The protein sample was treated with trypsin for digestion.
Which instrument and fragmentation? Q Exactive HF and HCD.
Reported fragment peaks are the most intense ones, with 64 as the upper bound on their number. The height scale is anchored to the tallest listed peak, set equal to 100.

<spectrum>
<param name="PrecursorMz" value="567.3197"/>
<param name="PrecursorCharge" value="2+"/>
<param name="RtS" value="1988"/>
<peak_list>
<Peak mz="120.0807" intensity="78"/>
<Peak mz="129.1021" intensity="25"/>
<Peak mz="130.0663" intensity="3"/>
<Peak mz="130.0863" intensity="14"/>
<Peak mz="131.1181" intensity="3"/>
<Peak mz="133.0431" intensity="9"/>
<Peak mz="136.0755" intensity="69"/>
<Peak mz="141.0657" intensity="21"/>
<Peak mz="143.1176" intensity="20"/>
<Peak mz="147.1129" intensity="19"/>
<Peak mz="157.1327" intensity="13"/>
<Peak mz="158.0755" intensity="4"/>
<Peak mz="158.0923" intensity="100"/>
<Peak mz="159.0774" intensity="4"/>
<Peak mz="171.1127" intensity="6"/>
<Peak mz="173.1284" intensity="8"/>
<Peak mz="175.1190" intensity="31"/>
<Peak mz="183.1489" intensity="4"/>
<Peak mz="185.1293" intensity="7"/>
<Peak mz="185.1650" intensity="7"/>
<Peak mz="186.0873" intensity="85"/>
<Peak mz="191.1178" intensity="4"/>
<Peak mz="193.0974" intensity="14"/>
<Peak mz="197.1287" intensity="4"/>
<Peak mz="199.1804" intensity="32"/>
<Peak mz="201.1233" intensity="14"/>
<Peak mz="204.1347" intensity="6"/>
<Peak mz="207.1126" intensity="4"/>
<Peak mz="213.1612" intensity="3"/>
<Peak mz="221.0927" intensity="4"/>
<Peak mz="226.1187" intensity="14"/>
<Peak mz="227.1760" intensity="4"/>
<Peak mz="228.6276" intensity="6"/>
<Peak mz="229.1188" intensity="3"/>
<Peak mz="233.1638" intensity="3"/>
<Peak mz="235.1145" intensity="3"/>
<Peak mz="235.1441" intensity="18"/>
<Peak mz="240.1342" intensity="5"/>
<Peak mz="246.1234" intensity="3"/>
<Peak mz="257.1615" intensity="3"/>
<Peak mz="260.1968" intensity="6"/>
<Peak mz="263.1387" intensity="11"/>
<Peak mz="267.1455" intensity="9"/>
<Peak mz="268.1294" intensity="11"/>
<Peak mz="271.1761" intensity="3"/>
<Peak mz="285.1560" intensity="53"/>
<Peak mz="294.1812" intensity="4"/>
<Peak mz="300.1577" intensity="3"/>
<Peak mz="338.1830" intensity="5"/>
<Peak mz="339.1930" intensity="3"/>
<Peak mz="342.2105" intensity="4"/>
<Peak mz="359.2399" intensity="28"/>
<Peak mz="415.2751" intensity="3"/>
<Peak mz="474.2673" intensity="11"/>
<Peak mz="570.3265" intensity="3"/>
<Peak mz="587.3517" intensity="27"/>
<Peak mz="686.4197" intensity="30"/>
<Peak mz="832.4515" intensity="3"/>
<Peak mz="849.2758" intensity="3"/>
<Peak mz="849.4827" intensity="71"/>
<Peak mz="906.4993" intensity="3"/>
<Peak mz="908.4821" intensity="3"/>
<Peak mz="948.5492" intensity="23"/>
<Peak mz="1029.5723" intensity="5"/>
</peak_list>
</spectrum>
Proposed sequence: NAVYVLDAIR [99%]
Modified residues: none
Chemical formula: C51H84N14O15
Calculated monoisotopic mass: 1132.6241 Da
Explained intensity: 67%
Bond coverage: 7 of 9
Precursor neutral mass: 1132.625 Da
Residues whose order the peaks leave open: N1-A2, A8-I9
Fragment assignments: 136.08 -> Y immonium, 143.12 -> int AV-CO, 157.13 -> int AI-CO, 158.09 -> a2, 171.11 -> int AV, 175.12 -> y1, 185.13 -> int AI, 185.17 -> int VL-CO, 186.09 -> b2, 201.12 -> int LD-CO, 213.16 -> int VL, 229.12 -> int LD, 235.14 -> int VY-CO, 257.16 -> a3, 263.14 -> int VY, 267.15 -> b3-H2O, 268.13 -> b3-NH3, 271.18 -> y2-NH3, 285.16 -> b3, 294.18 -> y5(2+), 300.16 -> int LDA, 342.21 -> y3-NH3, 359.24 -> y3, 474.27 -> y4, 570.33 -> y5-NH3, 587.35 -> y5, 686.42 -> y6, 832.45 -> y7-NH3, 849.48 -> y7, 948.55 -> y8